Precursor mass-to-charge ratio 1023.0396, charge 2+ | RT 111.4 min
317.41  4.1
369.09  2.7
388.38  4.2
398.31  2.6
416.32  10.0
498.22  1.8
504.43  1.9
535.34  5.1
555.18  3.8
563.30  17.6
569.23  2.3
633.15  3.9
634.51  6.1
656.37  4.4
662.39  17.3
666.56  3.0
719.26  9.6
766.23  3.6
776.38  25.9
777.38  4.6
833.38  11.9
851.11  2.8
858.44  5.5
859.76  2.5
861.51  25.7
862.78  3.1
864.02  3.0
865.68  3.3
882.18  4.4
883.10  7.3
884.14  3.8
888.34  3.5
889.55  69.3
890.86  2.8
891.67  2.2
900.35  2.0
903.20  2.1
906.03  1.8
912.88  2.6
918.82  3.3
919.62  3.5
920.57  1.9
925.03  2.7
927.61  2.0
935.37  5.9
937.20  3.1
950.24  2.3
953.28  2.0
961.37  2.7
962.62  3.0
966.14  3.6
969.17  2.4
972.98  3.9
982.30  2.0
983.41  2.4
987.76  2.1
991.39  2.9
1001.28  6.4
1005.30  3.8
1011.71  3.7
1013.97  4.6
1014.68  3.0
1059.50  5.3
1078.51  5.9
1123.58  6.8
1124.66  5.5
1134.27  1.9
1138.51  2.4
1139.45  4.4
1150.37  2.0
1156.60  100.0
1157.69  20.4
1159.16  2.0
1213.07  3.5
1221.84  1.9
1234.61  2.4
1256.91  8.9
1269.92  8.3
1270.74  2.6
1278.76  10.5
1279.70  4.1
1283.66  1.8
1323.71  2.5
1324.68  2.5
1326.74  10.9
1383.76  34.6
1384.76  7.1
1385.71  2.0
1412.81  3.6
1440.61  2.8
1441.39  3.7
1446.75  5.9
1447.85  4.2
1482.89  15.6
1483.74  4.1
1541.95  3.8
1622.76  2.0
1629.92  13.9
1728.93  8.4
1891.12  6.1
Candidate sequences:
1. (+229.16)-SVFVGGLPPEAEEETVR: 99%
Modifications: a TMT 6/10/11-plex tag on the N-terminus; Formula: C88[13C]4H146N21[15N]O30; Mass error: -1.6 ppm; Backbone bonds with an ion: 13 of 16; Source protein: RNA-binding protein 34 (PAPYR_7736, A0ABQ8UFL6); Residues: 159-175
Interpreted peaks:
504.43 → y4+
833.38 → y7+
962.62 → y8+
1059.50 → y9+
1156.60 → y10+
1269.92 → y11+
1326.74 → y12+
1383.76 → y13+
1482.89 → y14+
1629.92 → y15+
1728.93 → y16+
317.41 → b1+
416.32 → b2+
563.30 → b3+
662.39 → b4+
719.26 → b5+
776.38 → b6+
889.55 → b7+
1283.66 → b11+
1412.81 → b12+
1541.95 → b13+
1138.51 → y10-H2O+
398.31 → b2-H2O+
388.38 → a2+
535.34 → a3+
634.51 → a4+
861.51 → a7+
777.38 → b6+ isotope
1157.69 → y10+ isotope
1270.74 → y11+ isotope
1384.76 → y13+ isotope
1483.74 → y14+ isotope

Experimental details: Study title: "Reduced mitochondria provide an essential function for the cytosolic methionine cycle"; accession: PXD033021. Sample organism: Paratrimastix pyriformis. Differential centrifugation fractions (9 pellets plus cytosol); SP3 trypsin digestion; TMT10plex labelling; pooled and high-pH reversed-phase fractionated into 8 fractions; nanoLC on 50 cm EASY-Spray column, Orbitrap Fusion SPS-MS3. Conditions of this sample: material: cells; tmt channels: differential centrifugation subcellular fractions (LOPIT). Proteolytic enzyme: trypsin. Data were collected with CID fragmentation on Orbitrap Fusion. Fragments were measured at unit resolution, so match them within 0.5 m/z.